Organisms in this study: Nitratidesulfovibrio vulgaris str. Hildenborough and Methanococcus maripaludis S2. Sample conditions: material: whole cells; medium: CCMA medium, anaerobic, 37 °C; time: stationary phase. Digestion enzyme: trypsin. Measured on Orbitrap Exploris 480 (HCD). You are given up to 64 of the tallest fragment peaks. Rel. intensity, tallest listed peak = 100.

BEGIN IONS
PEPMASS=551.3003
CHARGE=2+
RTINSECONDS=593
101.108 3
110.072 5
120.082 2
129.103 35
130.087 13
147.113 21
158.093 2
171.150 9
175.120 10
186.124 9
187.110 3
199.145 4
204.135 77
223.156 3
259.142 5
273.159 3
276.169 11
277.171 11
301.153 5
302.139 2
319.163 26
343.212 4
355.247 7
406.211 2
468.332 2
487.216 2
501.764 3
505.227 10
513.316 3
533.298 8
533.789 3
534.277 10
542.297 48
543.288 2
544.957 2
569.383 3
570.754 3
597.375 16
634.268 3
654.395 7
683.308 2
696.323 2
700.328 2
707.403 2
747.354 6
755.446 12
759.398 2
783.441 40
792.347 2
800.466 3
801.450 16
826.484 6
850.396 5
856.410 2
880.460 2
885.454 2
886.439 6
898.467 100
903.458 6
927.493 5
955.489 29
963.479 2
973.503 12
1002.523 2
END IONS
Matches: {"VVRLEGEN(deam)GK": "99%"}
Calculated monoisotopic mass: 1100.5826 Da | Error: +3.1 ppm | Bonds covered: 9 of 9 | Protein's organism: Nitratidesulfovibrio vulgaris
Fragment assignments: b8 898.47, y2 204.14, precursor-H2O 2+ 542.30, b7 783.44, y1-H2O 129.10, b9 955.49, y3 319.16, y1 147.11, b5 597.38, y1-NH3 130.09, a7 755.45, y5 505.23, a2 171.15, y2-H2O 186.12, b3 355.25, b6 654.40, y8 903.46, y7 747.35, y8-NH3 886.44, a9 927.49, y3-H2O 301.15, b2 199.15, y2-NH3 187.11, a5 569.38, y9 2+ 501.76, Imm-K 101.11, y6 634.27, y9 1002.52, y8-H2O 885.45, y5-H2O 487.22, b4 468.33, b8-H2O 880.46, y3-NH3 302.14